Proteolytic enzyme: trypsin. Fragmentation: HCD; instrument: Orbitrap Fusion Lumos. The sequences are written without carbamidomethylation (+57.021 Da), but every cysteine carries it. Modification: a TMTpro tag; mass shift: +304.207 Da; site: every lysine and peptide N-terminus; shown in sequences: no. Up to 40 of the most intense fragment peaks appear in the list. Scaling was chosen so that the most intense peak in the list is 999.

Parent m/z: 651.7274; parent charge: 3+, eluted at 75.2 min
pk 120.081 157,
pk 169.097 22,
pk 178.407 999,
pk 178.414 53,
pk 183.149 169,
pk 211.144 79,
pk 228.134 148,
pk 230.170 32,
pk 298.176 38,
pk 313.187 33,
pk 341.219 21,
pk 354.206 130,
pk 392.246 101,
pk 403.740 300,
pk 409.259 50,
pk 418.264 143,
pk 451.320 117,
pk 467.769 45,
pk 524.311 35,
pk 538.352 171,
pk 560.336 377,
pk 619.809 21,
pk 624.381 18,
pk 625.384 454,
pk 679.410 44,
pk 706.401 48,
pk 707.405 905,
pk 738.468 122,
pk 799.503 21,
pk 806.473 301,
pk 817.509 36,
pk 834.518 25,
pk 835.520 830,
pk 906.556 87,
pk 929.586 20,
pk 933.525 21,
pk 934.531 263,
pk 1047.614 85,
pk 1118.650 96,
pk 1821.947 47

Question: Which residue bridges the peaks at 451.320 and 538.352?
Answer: For a gap of 87.032, the match is serine (S), with residue mass 87.032.

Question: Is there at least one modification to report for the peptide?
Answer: No, none to report.

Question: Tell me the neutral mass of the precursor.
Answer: 1952.160 Da, the result of (m/z minus 1.00728) times 3.

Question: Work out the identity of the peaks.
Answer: y1 at 451.32, y2 at 538.35, y3 at 625.38, y4 at 738.47, y5 at 835.52, y5++ at 418.26, y6 at 906.56, b1 at 392.25, b3 at 560.34, b4 at 707.41, b5 at 806.47, b6 at 934.53, b7 at 1047.61, b8 at 1118.65, y5-H2O at 817.51, y5-H2O++ at 409.26, a4 at 679.41, internal-PA at 169.10, internal-PL-CO at 183.15, internal-PL at 211.14, internal-VQ at 228.13, internal-PLS at 298.18, internal-QLA at 313.19, internal-VQL at 341.22, F immonium at 120.08

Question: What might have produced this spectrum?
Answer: {"SPAFVQLAPLSSK": "high"}

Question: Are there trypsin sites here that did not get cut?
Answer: There are none.

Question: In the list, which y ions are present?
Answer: y1, y2, y3, y4, y5 and y6.

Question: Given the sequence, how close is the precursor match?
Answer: We calculate m/z 651.7270, so the error is +0.6 ppm.